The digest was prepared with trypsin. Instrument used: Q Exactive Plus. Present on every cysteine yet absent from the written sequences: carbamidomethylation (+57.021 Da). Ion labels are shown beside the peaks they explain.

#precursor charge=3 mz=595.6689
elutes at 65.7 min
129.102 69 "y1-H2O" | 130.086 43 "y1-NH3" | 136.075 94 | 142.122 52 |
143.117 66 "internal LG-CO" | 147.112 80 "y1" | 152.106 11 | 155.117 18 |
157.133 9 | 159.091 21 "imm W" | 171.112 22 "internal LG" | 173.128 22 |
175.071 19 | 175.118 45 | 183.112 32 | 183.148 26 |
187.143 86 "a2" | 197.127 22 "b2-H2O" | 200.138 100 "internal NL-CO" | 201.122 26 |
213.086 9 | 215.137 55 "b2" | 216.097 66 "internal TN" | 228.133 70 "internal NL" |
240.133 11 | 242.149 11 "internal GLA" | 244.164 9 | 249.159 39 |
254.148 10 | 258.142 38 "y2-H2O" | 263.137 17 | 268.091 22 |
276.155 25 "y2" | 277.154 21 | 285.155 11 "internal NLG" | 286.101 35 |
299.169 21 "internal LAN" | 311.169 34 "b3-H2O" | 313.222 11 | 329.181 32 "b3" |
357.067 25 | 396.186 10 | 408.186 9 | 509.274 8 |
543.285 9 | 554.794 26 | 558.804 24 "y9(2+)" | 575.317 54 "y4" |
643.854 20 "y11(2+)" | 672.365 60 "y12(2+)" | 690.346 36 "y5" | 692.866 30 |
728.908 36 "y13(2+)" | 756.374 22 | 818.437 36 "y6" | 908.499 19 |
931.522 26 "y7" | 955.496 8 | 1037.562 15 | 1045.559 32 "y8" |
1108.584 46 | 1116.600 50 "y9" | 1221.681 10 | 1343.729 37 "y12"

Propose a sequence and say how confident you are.
ITNLGGLANLKDWLEK
Assignment confidence: secure

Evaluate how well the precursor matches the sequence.
The theoretical m/z is 595.6684, which gives an error of +0.9 ppm.

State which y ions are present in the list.
y1, y2, y4, y5, y6, y7, y8, y9, y11, y12 and y13.

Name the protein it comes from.
Uncharacterized AAA domain-containing protein ycf46 (ycf46, Q5D708), residues 227 to 242.

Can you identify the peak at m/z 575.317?
The peak at m/z 575.317 is y4: the last 4 residues (WLEK), charge 1+.